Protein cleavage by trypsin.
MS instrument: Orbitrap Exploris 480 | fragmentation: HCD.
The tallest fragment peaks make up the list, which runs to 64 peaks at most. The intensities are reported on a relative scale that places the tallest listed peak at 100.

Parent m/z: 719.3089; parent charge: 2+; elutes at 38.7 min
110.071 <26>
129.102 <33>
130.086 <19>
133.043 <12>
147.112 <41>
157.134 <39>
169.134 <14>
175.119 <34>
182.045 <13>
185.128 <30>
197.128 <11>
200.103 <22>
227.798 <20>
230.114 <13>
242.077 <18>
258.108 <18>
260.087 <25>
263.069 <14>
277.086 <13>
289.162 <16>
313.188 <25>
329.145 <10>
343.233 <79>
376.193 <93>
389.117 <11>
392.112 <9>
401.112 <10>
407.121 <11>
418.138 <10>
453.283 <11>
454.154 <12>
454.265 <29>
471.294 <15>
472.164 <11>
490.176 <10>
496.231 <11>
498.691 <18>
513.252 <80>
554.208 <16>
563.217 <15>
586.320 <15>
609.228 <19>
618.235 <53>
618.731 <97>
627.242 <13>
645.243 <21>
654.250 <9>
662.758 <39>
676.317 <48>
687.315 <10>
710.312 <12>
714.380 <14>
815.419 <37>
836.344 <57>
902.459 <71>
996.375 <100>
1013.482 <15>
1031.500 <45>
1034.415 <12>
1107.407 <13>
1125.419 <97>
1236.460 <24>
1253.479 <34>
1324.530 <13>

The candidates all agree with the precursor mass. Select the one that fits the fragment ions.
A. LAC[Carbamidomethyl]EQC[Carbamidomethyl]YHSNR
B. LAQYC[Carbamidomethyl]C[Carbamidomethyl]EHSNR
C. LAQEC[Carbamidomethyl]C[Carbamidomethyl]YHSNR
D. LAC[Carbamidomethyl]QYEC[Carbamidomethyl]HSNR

LAQEC[Carbamidomethyl]C[Carbamidomethyl]YHSNR, labeled C. b and y ions matched in the spectrum: 11 for A, 12 for B, 15 for C and 9 for D.

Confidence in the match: 0.90
Fragment annotation:
- 110.071: Imm-H
- 133.043: Imm-C(cam)
- 157.134: a2
- 175.119: y1
- 185.128: b2
- 200.103: AQ internal
- 230.114: QE-CO internal
- 258.108: QE internal
- 289.162: y2
- 313.188: b3
- 329.145: AQE internal
- 376.193: y3
- 418.138: QEC[Carbamidomethyl] internal
- 490.176: y7-NH3(2+)
- 496.231: y4-NH3
- 498.691: y7(2+)
- 513.252: y4
- 554.208: y8-H2O(2+)
- 563.217: y8(2+)
- 618.235: y9-H2O(2+)
- 618.731: y9-NH3(2+)
- 627.242: y9(2+)
- 654.250: y10-NH3(2+)
- 662.758: y10(2+)
- 676.317: y5
- 836.344: y6
- 996.375: y7
- 1107.407: y8-H2O
- 1125.419: y8
- 1236.460: y9-NH3
- 1253.479: y9